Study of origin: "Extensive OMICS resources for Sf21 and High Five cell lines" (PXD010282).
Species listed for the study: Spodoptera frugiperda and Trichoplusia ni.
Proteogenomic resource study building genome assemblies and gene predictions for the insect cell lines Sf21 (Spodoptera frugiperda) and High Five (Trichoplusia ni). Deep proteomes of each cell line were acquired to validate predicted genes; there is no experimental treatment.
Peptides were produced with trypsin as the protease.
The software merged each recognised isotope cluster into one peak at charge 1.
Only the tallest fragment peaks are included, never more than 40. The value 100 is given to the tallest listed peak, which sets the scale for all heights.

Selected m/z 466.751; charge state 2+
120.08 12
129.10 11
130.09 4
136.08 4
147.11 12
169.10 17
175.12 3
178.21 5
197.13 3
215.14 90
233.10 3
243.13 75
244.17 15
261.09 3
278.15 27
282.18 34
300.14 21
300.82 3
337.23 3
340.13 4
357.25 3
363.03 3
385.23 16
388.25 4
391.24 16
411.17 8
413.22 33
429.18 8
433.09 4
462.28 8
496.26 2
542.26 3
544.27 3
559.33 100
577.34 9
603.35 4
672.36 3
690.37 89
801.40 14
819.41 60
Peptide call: IEMPALMK
Probability: 0.99
Elemental formula: C41H73N9O11S2
Monoisotopic mass: 931.4871 Da
Matched intensity: 85%
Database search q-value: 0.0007
Protein: Uncharacterized protein LOC113496197 (LOC113496197, A0A7E5VS14)
Species: Trichoplusia ni
Annotation: 147.11 is y1 +K; 278.15 is y2 +M; 391.24 is y3 +L; 462.28 is y4 +A; 559.33 is y5 +P; 690.37 is y6 +M; 819.41 is y7 +E; 243.13 is b2 +IE; 542.26 is b5 +MPA; 129.10 is y1-H2O; 130.09 is y1-NH3; 801.40 is y7-H2O; 215.14 is a2; 169.10 is PA internal; 233.10 is EM-CO internal; 261.09 is EM internal; 282.18 is PAL internal; 300.14 is MPA internal; 413.22 is MPAL internal; 429.18 is EMPA internal